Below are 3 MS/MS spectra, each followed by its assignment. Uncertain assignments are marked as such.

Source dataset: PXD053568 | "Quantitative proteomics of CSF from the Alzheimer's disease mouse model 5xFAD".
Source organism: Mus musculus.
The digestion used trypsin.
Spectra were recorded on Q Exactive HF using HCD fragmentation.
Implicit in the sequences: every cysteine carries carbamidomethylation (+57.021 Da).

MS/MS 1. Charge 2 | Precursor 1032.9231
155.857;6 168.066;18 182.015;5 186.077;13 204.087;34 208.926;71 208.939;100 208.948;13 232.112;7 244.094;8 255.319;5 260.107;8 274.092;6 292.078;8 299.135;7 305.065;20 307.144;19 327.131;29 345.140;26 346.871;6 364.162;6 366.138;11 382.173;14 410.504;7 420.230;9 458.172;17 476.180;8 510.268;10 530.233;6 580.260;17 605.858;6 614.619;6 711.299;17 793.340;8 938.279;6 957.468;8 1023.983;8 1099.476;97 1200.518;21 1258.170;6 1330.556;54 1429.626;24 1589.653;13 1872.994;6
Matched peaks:
307.144  y2 +CK
420.230  y3 +I
580.260  y4 +C
1330.556  y11
1429.626  y12 +V
1589.653  y13 +C
244.094  b2 +EN
345.140  b3 +T
476.180  b4 +M
327.131  b3-H2O
458.172  b4-H2O
Suggested sequence: ENTMCVNTPGSFM(ox)CICK
Assignment confidence: possible
Lower-ranked matches: ENTMCVNTP(ox)GSFMCICK, possible
The fragments leave the site open.

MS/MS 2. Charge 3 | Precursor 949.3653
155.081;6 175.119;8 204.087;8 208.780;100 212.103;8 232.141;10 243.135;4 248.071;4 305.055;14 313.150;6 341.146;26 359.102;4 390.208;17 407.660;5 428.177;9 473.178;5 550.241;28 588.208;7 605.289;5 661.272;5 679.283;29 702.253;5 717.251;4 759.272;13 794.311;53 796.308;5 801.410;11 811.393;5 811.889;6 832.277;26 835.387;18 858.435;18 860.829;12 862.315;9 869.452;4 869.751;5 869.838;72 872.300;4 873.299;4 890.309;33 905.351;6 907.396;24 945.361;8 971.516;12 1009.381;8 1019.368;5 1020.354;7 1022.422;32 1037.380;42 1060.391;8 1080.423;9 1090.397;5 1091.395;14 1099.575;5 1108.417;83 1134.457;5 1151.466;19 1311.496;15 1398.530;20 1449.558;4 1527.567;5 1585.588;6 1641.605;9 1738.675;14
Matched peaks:
175.119  y1 +R
232.141  y2 +G
390.208  y4 +GT
550.241  y5 +C
679.283  y6 +E
794.311  y7 +D
907.396  y8 +I
1022.422  y9 +D
1151.466  y10 +E
1311.496  y11 +C
1398.530  y12 +S
1527.567  y13 +E
1641.605  y15 +GG
1738.675  y16 +P
869.838  y16²⁺
905.351  y17²⁺ +A
473.178  b4
588.208  b5 +D
702.253  b6 +N
759.272  b7 +G
890.309  b8 +M
1037.380  b9 +F
1108.417  b10 +A
661.272  y6-H2O
860.829  y16-H2O²⁺
872.300  b8-H2O
1019.368  b9-H2O
1020.354  b9-NH3
1090.397  b10-H2O
1091.395  b10-NH3
862.315  a8
1009.381  a9
1080.423  a10
155.081  internal PG
212.103  internal PGG
248.071  internal SC
341.146  internal PGGE
428.177  internal PGGES
873.299  b8-H2O+i
Suggested sequence: DGYHDNGMFAPGGESCEDIDECGTGR
Assignment confidence: confident

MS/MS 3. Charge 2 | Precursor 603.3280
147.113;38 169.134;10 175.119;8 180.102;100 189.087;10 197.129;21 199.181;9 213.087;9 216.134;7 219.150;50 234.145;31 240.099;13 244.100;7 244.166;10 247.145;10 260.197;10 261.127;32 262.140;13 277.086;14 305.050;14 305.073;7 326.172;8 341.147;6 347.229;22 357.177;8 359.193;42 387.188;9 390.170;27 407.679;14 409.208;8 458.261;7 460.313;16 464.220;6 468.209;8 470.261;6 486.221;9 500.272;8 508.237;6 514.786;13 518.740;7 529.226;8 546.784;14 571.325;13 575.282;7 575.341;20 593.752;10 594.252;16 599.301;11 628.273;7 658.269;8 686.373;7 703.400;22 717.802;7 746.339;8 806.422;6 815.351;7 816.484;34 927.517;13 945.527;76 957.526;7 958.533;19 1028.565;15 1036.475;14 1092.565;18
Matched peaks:
147.113  y1 +K
234.145  y2 +S
347.229  y3 +L
460.313  y4 +I
575.341  y5 +D
703.400  y6 +Q
816.484  y7 +L
945.527  y8 +E
1092.565  y9 +M(ox)
546.784  y9²⁺
261.127  b2 +IM(ox)
390.170  b3 +E
746.339  b6 +LQD
216.134  y2-H2O
686.373  y6-NH3
927.517  y8-H2O
1028.565  y9-CH4SO
514.786  y9-CH4SO²⁺
197.129  b2-CH4SO
326.172  b3-CH4SO
571.325  parent-CH4SO²⁺
357.177  internal LQD
470.261  internal LQDI
486.221  internal ELQD
Suggested sequence: IM(ox)ELQDILSK
Assignment confidence: confident